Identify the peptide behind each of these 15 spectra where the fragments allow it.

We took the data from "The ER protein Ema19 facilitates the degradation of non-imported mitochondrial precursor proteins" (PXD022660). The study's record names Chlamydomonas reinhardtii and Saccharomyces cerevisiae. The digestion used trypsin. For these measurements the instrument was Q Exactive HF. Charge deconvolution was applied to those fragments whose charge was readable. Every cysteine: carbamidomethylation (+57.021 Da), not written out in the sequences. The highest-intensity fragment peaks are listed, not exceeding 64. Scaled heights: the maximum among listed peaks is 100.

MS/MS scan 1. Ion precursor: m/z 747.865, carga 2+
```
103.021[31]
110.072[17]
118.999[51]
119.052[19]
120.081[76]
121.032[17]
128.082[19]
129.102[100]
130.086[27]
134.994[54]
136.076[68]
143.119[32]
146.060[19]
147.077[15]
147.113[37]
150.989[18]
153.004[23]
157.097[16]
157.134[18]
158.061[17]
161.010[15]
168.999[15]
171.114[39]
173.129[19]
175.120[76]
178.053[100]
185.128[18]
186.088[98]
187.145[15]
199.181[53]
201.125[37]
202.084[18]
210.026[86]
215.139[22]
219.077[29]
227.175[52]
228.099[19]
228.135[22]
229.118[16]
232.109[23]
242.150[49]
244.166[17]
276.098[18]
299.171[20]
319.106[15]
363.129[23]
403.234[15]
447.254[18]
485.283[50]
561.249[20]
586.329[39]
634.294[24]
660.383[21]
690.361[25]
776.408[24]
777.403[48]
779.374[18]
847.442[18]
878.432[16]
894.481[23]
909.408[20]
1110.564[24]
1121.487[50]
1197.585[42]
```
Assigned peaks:
| m/z | ion |
|---|---|
| 175.120 | y1 |
| 909.408 | y8 |
| 1121.487 | y10 |
| 561.249 | y10^2+ |
| 227.175 | b2 |
| 586.329 | b5 |
| 199.181 | a2 |
| 120.081 | immonium F |
Leading candidate: LIFPDGAFESENR, probability 0.90
Modified residues: none | Protein: Synchronized import protein 1 (SYO1, Q07395)

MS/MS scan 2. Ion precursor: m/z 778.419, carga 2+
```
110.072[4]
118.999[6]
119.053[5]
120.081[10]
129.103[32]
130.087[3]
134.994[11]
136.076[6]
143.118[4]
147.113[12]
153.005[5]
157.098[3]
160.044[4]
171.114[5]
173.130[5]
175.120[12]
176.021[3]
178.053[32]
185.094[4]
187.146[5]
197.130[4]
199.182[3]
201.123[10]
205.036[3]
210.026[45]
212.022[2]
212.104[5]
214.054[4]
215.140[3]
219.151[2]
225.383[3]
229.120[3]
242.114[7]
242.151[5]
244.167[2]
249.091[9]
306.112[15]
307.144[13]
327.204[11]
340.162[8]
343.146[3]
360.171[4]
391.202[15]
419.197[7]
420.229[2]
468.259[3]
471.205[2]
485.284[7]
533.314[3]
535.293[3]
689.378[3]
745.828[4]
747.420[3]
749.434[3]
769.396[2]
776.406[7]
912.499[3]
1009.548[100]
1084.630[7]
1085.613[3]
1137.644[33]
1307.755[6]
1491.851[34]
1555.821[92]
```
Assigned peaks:
| m/z | ion |
|---|---|
| 175.120 | y1 |
| 535.293 | y4 |
| 749.434 | y6 |
| 912.499 | y7 |
| 1009.548 | y8 |
| 1137.644 | y9 |
| 1307.755 | y11 |
| 249.091 | b2 |
| 306.112 | b3 |
| 419.197 | b4 |
| 185.094 | b2-64 |
| 242.114 | b3-64 |
| 391.202 | a4 |
| 327.204 | INV internal |
| 120.081 | immonium F |
| 136.076 | immonium Y |
Leading candidate: TM[+15.9949]GIKPYTINVFR, probability 0.99
Modified residues: oxidation on M2 | Protein: Endoplasmic reticulum transmembrane helix translocase (SPF1, P39986)

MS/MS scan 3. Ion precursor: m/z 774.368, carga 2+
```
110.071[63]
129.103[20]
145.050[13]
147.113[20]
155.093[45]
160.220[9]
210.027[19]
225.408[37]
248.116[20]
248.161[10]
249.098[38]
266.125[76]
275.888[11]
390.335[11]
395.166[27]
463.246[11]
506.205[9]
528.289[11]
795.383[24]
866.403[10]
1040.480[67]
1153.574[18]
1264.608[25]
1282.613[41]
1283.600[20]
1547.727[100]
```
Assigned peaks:
| m/z | ion |
|---|---|
| 147.113 | y1 |
| 248.161 | y2 |
| 463.246 | y4 |
| 795.383 | y8 |
| 1040.480 | y11 |
| 1153.574 | y12 |
| 1282.613 | y13 |
| 266.125 | b2 |
| 395.166 | b3 |
| 129.103 | y1-18 |
| 1264.608 | y13-18 |
| 248.116 | b2-18 |
| 249.098 | b2-17 |
| 1547.727 | precursor |
| 110.071 | immonium H |
Leading candidate: HQEISSAGTSSNTTK, probability 0.99
Modified residues: none | Protein: ARS-binding factor 1 (ABF1, P14164)

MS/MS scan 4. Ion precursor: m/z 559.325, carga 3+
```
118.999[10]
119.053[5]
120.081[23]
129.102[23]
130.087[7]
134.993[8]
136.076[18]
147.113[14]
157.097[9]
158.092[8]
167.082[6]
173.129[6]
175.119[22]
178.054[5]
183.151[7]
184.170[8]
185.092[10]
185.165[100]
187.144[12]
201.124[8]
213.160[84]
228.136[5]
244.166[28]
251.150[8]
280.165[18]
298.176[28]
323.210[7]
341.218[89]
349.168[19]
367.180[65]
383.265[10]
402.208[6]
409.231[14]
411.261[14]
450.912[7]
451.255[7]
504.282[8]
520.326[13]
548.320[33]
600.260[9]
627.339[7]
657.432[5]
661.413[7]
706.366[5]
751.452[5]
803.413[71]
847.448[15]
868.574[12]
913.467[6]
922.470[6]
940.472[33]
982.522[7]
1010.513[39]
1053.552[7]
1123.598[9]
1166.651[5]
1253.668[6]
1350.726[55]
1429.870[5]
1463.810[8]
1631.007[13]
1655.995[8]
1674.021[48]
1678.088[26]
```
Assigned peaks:
| m/z | ion |
|---|---|
| 147.113 | y1 |
| 244.166 | y2 |
| 341.218 | y3 |
| 504.282 | y4 |
| 706.366 | y6 |
| 803.413 | y7 |
| 402.208 | y7^2+ |
| 940.472 | y8 |
| 1053.552 | y9 |
| 1166.651 | y10 |
| 1253.668 | y11 |
| 627.339 | y11^2+ |
| 1350.726 | y12 |
| 450.912 | y12^3+ |
| 1463.810 | y13 |
| 213.160 | b2 |
| 129.102 | y1-18 |
| 130.087 | y1-17 |
| 323.210 | y3-18 |
| 185.165 | a2 |
| 157.097 | PS-28 internal |
| 167.082 | PS-18 internal |
| 173.129 | SL-28 internal |
| 185.092 | PS internal |
| 201.124 | SL internal |
| 251.150 | LH internal |
| 280.165 | IPS-18 internal |
| 298.176 | IPS internal |
| 411.261 | IPSL internal |
| 548.320 | PSLLH internal |
| 136.076 | immonium Y |
Leading candidate: IVIPSLLHPAMYPPK, probability 0.99
Modified residues: none | Protein: Elongator complex protein 4 (ELP4, Q02884)

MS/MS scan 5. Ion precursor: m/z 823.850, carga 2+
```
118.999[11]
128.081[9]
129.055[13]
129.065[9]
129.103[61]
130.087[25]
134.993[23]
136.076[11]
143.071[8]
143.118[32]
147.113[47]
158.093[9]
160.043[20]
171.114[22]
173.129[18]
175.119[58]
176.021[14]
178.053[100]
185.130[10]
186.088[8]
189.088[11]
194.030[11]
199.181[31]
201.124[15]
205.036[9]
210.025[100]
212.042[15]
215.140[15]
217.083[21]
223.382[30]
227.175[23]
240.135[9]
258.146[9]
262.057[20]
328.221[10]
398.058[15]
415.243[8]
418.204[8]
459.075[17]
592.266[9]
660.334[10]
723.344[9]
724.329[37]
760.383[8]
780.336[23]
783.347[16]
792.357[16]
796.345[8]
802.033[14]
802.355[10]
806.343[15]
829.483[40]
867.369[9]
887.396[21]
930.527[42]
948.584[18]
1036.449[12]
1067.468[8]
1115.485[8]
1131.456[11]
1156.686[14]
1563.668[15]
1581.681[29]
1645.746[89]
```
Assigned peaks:
| m/z | ion |
|---|---|
| 175.119 | y1 |
| 724.329 | y6 |
| 887.396 | y7 |
| 1131.456 | y9 |
| 171.114 | b2 |
| 258.146 | b3 |
| 158.093 | y1-17 |
| 660.334 | y6-64 |
| 1067.468 | y9-64 |
| 240.135 | b3-18 |
| 143.118 | a2 |
| 136.076 | immonium Y |
Leading candidate: AVSEEDEYSSDM[+15.9949]IR, probability 0.90
Modified residues: oxidation on M12 | Protein: Vacuole morphology and inheritance protein 14 (VAC14, Q06708)

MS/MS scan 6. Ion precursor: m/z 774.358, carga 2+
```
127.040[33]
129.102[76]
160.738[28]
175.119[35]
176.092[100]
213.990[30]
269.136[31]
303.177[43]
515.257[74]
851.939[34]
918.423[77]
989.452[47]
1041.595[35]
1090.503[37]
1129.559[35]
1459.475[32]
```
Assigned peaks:
| m/z | ion |
|---|---|
| 175.119 | y1 |
| 303.177 | y2 |
| 515.257 | y4 |
| 918.423 | y9 |
| 989.452 | y10 |
| 1090.503 | y11 |
Leading candidate: QNSQTASSSAAPDQR, probability 0.90
Modified residues: none | Protein: E3 ubiquitin-protein ligase DMA2 (DMA2, P53924)

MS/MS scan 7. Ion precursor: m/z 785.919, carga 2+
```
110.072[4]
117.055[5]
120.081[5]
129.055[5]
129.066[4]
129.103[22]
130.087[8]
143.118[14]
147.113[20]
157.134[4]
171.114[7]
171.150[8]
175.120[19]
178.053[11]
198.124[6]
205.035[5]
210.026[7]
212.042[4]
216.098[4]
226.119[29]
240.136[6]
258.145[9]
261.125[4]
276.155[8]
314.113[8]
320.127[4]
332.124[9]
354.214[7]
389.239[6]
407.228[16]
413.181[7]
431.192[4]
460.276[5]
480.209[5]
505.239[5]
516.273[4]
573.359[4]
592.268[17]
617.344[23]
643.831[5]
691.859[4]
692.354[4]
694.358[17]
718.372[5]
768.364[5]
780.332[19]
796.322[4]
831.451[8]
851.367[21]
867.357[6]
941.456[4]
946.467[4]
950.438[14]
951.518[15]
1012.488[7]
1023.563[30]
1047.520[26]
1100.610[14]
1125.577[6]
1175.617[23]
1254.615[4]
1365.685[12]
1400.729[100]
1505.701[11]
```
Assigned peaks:
| m/z | ion |
|---|---|
| 147.113 | y1 |
| 276.155 | y2 |
| 389.239 | y3 |
| 460.276 | y4 |
| 573.359 | y5 |
| 831.451 | y7 |
| 946.467 | y8 |
| 1047.520 | y9 |
| 1175.617 | y10 |
| 1400.729 | y12 |
| 171.114 | b2 |
| 129.103 | y1-18 |
| 130.087 | y1-17 |
| 258.145 | y2-18 |
| 643.831 | y11-17^2+ |
| 691.859 | y12-18^2+ |
| 692.354 | y12-17^2+ |
| 143.118 | a2 |
| 354.214 | PQK internal |
Leading candidate: AVPQKTDEELAIEK, probability 0.99
Modified residues: none | Protein: Multiple RNA-binding domain-containing protein 1 (MRD1, Q06106)

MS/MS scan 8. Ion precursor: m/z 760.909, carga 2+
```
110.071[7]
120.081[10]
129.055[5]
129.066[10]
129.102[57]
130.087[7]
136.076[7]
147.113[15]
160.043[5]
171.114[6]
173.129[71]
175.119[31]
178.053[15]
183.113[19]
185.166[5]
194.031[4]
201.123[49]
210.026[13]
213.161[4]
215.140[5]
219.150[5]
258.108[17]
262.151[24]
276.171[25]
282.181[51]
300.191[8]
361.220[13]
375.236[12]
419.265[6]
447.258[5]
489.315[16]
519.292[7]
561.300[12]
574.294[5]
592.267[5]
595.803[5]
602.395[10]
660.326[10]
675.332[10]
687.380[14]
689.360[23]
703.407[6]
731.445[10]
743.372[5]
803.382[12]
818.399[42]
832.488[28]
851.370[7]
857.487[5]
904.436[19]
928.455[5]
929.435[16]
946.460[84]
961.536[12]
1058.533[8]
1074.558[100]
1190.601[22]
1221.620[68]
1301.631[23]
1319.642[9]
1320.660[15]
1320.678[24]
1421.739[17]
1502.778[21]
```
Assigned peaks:
| m/z | ion |
|---|---|
| 175.119 | y1 |
| 262.151 | y2 |
| 375.236 | y3 |
| 561.300 | y5 |
| 689.360 | y6 |
| 818.399 | y7 |
| 946.460 | y8 |
| 1074.558 | y9 |
| 1221.620 | y10 |
| 1320.678 | y11 |
| 1421.739 | y12 |
| 201.123 | b2 |
| 300.191 | b3 |
| 447.258 | b4 |
| 703.407 | b6 |
| 928.455 | y8-18 |
| 929.435 | y8-17 |
| 183.113 | b2-18 |
| 282.181 | b3-18 |
| 173.129 | a2 |
| 419.265 | a4 |
| 258.108 | QE internal |
| 276.171 | FK internal |
| 120.081 | immonium F |
Leading candidate: VTVFKQEQGEISR, probability 0.99
Modified residues: none | Protein: T-complex protein 1 subunit theta (CCT8, P47079)

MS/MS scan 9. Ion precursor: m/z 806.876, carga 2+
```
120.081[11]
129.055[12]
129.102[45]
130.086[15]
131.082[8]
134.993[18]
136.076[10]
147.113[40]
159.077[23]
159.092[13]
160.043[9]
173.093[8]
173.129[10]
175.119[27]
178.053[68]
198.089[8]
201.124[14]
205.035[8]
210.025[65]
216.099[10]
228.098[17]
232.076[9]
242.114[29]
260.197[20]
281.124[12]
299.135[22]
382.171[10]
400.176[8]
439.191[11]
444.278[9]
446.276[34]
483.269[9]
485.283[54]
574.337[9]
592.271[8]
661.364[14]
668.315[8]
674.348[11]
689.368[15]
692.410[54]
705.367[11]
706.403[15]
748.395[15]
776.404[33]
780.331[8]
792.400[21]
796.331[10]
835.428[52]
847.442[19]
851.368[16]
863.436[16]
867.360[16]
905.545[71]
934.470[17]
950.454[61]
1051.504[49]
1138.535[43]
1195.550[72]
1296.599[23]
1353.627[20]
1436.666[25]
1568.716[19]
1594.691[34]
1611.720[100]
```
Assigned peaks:
| m/z | ion |
|---|---|
| 147.113 | y1 |
| 260.197 | y2 |
| 444.278 | y4 |
| 776.404 | y7 |
| 863.436 | y8 |
| 950.454 | y9 |
| 1138.535 | y11 |
| 129.102 | y1-18 |
| 130.086 | y1-17 |
Leading candidate: TSTNATSSSCATPSLK, probability 0.85; or other, probability 0.15
Modified residues: only the fixed ones | Protein: Cell wall mannoprotein CIS3 (CIS3, P47001)

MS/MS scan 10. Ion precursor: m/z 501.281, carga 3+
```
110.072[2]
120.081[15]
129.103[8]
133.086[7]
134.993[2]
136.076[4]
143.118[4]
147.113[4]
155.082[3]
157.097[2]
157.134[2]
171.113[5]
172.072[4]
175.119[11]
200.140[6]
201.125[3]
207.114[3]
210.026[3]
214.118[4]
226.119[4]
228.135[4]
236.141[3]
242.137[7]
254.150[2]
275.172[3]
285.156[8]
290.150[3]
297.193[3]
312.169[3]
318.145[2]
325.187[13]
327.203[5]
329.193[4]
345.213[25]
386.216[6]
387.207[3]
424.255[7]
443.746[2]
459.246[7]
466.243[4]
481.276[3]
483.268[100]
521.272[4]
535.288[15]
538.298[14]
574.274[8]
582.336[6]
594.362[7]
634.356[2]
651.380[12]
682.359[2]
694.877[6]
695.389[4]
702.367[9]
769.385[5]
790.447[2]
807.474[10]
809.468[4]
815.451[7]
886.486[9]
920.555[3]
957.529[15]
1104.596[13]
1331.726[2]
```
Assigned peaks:
| m/z | ion |
|---|---|
| 175.119 | y1 |
| 459.246 | y3 |
| 574.274 | y4 |
| 702.367 | y5 |
| 815.451 | y6 |
| 886.486 | y7 |
| 443.746 | y7^2+ |
| 957.529 | y8 |
| 1104.596 | y9 |
| 1331.726 | y11 |
| 694.877 | y12^2+ |
| 171.113 | b2 |
| 285.156 | b3 |
| 143.118 | a2 |
| 290.150 | FAA internal |
| 110.072 | immonium H |
| 120.081 | immonium F |
Leading candidate: LGNLFAALKDFHR, probability 0.99
Modified residues: none | Protein: Clustered mitochondria protein 1 (CLU1, Q03690)

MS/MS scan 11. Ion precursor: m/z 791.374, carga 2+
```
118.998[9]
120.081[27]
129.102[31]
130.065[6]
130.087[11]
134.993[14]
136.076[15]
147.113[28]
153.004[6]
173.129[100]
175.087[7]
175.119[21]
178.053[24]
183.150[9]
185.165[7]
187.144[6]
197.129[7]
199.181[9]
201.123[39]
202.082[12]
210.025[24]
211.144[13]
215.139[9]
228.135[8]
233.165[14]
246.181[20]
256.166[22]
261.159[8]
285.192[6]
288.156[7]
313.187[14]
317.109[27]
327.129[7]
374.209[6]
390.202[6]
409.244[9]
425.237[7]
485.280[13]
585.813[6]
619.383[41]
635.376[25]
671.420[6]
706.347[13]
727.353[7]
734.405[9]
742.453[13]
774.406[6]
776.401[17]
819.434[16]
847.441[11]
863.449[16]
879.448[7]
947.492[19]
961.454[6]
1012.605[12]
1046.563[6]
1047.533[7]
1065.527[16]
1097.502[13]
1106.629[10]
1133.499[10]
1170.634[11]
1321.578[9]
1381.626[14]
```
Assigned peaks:
| m/z | ion |
|---|---|
| 175.119 | y1 |
| 727.353 | y6 |
| 961.454 | y8 |
| 1133.499 | y10 |
| 1321.578 | y12 |
| 261.159 | b2 |
| 233.165 | a2 |
| 120.081 | immonium F |
| 136.076 | immonium Y |
Leading candidate: FLSTGDSFFYGNAR, probability 0.90
Modified residues: none | Protein: Respiration factor 2 (RSF2, P46974)

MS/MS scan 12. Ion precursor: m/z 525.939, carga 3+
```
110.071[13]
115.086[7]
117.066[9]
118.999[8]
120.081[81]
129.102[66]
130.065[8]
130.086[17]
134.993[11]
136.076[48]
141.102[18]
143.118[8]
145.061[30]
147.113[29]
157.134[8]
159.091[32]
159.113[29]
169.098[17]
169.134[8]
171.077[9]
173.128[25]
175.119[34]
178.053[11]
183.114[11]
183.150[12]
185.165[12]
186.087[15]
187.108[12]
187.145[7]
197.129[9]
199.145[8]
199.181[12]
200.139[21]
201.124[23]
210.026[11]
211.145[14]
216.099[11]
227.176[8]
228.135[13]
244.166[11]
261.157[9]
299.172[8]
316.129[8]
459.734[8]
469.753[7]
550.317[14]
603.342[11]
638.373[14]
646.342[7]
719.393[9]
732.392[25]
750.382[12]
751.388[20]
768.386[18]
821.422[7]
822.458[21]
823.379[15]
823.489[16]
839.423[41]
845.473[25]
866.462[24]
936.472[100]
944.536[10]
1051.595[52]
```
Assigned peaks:
| m/z | ion |
|---|---|
| 147.113 | y1 |
| 732.392 | y6 |
| 845.473 | y7 |
| 944.536 | y8 |
| 145.061 | b2 |
| 216.099 | b3 |
| 129.102 | y1-18 |
| 130.086 | y1-17 |
| 117.066 | a2 |
| 159.091 | immonium W |
Leading candidate: SGAWETVLDLDNKK, probability 0.90
Modified residues: none | Protein: tRNA (guanosine(18)-2'-O)-methyltransferase (TRM3, Q07527)

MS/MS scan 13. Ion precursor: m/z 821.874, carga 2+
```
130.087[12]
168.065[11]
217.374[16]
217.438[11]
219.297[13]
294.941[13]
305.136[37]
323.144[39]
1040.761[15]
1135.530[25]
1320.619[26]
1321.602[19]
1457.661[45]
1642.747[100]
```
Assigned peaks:
| m/z | ion |
|---|---|
| 1135.530 | y11 |
| 1320.619 | y13 |
| 1457.661 | y14 |
| 323.144 | b3 |
| 130.087 | y1-17 |
| 305.136 | b3-18 |
| 1642.747 | precursor |
Leading candidate: GQHGQSSGEENTNGLK, probability 0.60; or other, probability 0.40

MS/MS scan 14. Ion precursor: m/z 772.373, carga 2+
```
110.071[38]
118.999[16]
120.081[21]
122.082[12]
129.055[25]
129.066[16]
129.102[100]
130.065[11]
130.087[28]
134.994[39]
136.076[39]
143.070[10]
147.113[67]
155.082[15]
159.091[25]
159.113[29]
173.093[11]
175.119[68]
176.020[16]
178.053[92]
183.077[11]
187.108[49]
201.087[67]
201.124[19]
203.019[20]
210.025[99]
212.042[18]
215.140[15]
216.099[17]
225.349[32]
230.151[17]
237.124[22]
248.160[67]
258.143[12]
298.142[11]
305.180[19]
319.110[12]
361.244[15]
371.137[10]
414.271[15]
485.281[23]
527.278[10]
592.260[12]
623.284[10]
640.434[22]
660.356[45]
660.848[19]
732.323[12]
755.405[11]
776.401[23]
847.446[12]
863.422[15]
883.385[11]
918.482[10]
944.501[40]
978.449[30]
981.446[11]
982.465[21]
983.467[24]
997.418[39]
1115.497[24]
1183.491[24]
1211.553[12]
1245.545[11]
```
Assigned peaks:
| m/z | ion |
|---|---|
| 147.113 | y1 |
| 248.160 | y2 |
| 361.244 | y3 |
| 776.401 | y6 |
| 863.422 | y7 |
| 978.449 | y8 |
| 1115.497 | y9 |
| 187.108 | b2 |
| 883.385 | b8 |
| 997.418 | b9 |
| 1183.491 | b10 |
| 592.260 | b10^2+ |
| 129.102 | y1-18 |
| 130.087 | y1-17 |
| 230.151 | y2-18 |
| 159.113 | a2 |
| 110.071 | immonium H |
| 159.091 | immonium W |
Leading candidate: SVIEHDSDNWITK, probability 0.99
Modified residues: none | Protein: Trehalose synthase complex regulatory subunit TPS3 (TPS3, P38426)

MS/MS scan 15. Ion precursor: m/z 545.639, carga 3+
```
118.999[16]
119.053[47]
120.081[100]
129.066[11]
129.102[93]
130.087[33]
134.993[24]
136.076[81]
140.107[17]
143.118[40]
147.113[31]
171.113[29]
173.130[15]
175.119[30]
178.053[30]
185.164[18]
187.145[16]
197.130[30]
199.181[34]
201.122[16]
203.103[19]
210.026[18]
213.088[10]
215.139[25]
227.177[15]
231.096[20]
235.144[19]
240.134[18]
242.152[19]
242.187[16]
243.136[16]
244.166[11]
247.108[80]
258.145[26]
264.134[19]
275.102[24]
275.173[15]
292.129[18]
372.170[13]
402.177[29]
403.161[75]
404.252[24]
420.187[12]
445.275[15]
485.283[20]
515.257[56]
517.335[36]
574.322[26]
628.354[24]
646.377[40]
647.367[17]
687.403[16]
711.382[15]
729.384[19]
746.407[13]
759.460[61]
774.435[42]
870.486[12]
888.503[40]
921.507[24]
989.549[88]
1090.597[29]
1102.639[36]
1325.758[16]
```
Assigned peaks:
| m/z | ion |
|---|---|
| 147.113 | y1 |
| 404.252 | y3 |
| 517.335 | y4 |
| 646.377 | y5 |
| 759.460 | y6 |
| 888.503 | y7 |
| 1102.639 | y9 |
| 292.129 | b2 |
| 420.187 | b3 |
| 129.102 | y1-18 |
| 130.087 | y1-17 |
| 258.145 | y2-18 |
| 870.486 | y7-18 |
| 1325.758 | y11-18 |
| 275.102 | b2-17 |
| 402.177 | b3-18 |
| 403.161 | b3-17 |
| 515.257 | b4-18 |
| 628.354 | b5-18 |
| 729.384 | b6-18 |
| 264.134 | a2 |
| 187.145 | LT-28 internal |
| 197.130 | LT-18 internal |
| 199.181 | LL-28 internal |
| 203.103 | TE-28 internal |
| 213.088 | TE-18 internal |
| 215.139 | LT internal |
| 227.177 | LL internal |
| 231.096 | TE internal |
| 242.152 | QL internal |
| 242.187 | LK internal |
| 243.136 | EL internal |
| 136.076 | immonium Y |
Leading candidate: QYQLLTELELKEK, probability 0.99
Modified residues: none | Protein: Uncharacterized protein YGR130C (YGR130C, P53278)